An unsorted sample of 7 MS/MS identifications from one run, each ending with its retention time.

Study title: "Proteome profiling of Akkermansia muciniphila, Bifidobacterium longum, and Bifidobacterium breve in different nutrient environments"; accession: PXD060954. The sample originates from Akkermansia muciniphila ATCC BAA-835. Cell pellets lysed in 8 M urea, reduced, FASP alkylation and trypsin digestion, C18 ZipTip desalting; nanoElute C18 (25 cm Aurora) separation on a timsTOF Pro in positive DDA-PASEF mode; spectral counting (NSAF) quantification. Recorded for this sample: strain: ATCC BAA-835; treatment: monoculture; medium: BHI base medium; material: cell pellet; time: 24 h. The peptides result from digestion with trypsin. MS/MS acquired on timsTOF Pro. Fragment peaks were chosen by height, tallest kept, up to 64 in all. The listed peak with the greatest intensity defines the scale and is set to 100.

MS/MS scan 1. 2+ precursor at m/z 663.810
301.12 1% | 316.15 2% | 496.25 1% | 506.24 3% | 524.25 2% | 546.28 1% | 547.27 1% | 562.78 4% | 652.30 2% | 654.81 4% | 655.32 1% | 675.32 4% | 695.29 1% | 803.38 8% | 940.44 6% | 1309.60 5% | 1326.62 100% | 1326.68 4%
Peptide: SDLAHQEWNAR
Reliability: 0.99
Marked peaks:
546.28 y4
675.32 y5
803.38 y6
940.44 y7
506.24 y8(2+)
562.78 y9(2+)
524.25 b5
652.30 b6
496.25 a5
654.81 parent-H2O(2+)
1326.62 parent
Retention time: 13.3 min

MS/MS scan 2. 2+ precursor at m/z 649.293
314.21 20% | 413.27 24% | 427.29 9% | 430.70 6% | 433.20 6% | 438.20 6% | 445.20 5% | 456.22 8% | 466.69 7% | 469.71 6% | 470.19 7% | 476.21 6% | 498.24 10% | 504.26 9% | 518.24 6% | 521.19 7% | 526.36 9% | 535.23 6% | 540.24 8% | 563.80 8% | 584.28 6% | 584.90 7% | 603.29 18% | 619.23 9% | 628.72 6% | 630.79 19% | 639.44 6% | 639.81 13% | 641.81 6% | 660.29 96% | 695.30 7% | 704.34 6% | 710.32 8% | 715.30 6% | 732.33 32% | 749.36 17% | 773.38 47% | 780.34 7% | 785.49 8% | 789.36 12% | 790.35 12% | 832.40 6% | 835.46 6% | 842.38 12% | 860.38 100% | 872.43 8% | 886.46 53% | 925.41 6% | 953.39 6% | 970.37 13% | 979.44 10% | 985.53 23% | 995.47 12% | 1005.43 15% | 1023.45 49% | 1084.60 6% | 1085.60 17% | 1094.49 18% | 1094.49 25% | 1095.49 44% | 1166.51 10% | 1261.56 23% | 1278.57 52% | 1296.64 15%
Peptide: APTWFEQYAAN
Reliability: 0.99
Marked peaks:
438.20 y4
695.30 y6
456.22 b4
603.29 b5
732.33 b6
860.38 b7
1023.45 b8
1094.49 b9
704.34 a6
832.40 a7
789.36 int(PTWFEQ)
790.35 int(PTWFEQ)+i
Retention time: 20.1 min

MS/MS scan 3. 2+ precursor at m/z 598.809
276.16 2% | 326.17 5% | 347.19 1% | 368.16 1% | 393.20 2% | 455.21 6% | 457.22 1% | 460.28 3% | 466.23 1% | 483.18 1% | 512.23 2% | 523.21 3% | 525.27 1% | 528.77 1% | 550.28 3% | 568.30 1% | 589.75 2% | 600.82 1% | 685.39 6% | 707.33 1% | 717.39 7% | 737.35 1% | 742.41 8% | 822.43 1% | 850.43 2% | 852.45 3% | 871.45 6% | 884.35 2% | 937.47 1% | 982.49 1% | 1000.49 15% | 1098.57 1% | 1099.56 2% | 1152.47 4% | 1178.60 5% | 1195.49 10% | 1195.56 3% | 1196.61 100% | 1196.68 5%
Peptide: PVEEGPQLAEK
Reliability: 0.99
Marked peaks:
276.16 y2
347.19 y3
460.28 y4
685.39 y6
742.41 y7
871.45 y8
1000.49 y9
1099.56 y10
550.28 y10(2+)
326.17 b3
455.21 b4
512.23 b5
737.35 b7
850.43 b8
982.49 y9-H2O
822.43 a8
1196.61 parent
Retention time: 11.8 min

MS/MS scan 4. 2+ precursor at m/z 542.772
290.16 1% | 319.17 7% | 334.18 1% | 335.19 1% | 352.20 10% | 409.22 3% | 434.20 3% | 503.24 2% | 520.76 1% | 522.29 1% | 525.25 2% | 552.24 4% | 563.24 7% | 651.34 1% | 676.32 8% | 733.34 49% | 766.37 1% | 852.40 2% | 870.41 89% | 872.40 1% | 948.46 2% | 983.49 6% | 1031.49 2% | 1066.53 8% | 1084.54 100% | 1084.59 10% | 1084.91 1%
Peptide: TIHGLEDGSR
Reliability: 0.99
Marked peaks:
319.17 y3
434.20 y4
563.24 y5
676.32 y6
733.34 y7
870.41 y8
983.49 y9
352.20 b3
409.22 b4
522.29 b5
651.34 b6
766.37 b7
852.40 y8-H2O
334.18 b3-H2O
1084.54 parent
Retention time: 9.2 min

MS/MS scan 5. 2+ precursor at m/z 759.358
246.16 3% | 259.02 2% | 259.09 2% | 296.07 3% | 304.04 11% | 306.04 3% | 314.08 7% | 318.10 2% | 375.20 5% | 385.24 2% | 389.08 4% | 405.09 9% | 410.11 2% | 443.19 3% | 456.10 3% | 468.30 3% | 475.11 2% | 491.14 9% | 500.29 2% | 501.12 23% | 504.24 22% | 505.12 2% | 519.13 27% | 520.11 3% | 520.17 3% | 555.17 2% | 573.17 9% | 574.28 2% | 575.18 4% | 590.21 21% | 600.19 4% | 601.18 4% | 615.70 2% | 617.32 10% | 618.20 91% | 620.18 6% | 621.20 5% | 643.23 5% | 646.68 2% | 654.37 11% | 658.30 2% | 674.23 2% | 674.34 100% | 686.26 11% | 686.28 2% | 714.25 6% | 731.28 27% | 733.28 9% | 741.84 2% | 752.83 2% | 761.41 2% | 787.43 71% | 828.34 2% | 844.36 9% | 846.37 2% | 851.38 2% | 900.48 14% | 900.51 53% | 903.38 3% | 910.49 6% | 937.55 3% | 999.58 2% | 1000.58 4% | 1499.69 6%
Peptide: C[Pyro-carbamidomethyl]C[Carbamidomethyl]TNVLLGIEEAR
Reliability: 0.90
Marked peaks:
375.20 y3
504.24 y4
617.32 y5
674.34 y6
787.43 y7
900.51 y8
999.58 y9
500.29 y9(2+)
304.04 b2
405.09 b3
519.13 b4
618.20 b5
731.28 b6
844.36 b7
501.12 b4-H2O
600.19 b5-H2O
601.18 b5-NH3
714.25 b6-NH3
491.14 a4
590.21 a5
259.09 int(EE)
Retention time: 23.0 min

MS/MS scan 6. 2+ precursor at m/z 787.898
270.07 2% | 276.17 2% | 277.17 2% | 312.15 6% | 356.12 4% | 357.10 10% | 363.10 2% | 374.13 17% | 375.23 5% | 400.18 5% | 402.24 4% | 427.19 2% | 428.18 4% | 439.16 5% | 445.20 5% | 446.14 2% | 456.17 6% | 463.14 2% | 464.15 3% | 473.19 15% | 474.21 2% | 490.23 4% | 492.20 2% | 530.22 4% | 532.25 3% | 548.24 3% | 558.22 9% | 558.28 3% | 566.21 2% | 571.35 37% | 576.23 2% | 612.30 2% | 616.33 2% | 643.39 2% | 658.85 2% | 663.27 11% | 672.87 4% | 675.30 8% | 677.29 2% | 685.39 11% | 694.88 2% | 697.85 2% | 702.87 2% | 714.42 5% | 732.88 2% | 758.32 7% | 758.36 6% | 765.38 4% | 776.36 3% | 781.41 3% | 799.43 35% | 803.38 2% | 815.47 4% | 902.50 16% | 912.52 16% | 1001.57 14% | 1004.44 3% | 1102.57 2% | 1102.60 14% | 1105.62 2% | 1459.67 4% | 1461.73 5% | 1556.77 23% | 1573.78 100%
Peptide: NGSDVW[Trp->Kynurenin]LNNPVVTR
Reliability: 0.90
Marked peaks:
276.17 y2
375.23 y3
571.35 y5
685.39 y6
799.43 y7
912.52 y8
1102.60 y9
658.85 y11(2+)
374.13 b4
473.19 b5
663.27 b6
776.36 b7
1004.44 b9
356.12 b4-H2O
357.10 b4-NH3
456.17 b5-NH3
758.36 b7-H2O
445.20 a5
492.20 int(SDVW[Trp->Kynurenin])
532.25 int(W[Trp->Kynurenin]LNN)
Retention time: 16.8 min

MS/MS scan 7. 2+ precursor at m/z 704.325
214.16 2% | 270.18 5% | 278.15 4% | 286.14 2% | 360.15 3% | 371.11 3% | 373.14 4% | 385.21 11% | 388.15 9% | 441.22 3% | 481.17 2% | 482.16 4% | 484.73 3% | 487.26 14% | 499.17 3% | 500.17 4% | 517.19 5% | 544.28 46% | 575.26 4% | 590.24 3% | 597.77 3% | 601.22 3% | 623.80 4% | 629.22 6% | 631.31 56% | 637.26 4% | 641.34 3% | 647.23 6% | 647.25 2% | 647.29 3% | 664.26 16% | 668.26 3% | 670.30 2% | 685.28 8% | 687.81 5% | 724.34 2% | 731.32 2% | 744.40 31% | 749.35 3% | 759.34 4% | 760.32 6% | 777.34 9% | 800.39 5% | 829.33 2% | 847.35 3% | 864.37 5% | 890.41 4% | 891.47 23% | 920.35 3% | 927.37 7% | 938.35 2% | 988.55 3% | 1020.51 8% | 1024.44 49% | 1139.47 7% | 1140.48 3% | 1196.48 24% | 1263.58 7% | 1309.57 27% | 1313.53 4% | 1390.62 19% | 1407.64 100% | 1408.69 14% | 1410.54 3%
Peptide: SGNEEFLSGPSQR
Reliability: 0.99
Marked peaks:
487.26 y4
544.28 y5
631.31 y6
744.40 y7
891.47 y8
1020.51 y9
1263.58 y11
388.15 b4
517.19 b5
664.26 b6
777.34 b7
864.37 b8
623.80 y11-NH3(2+)
371.11 b4-NH3
499.17 b5-H2O
500.17 b5-NH3
647.23 b6-NH3
759.34 b7-H2O
760.32 b7-NH3
847.35 b8-NH3
749.35 a7
373.14 int(NEE)
Retention time: 12.5 min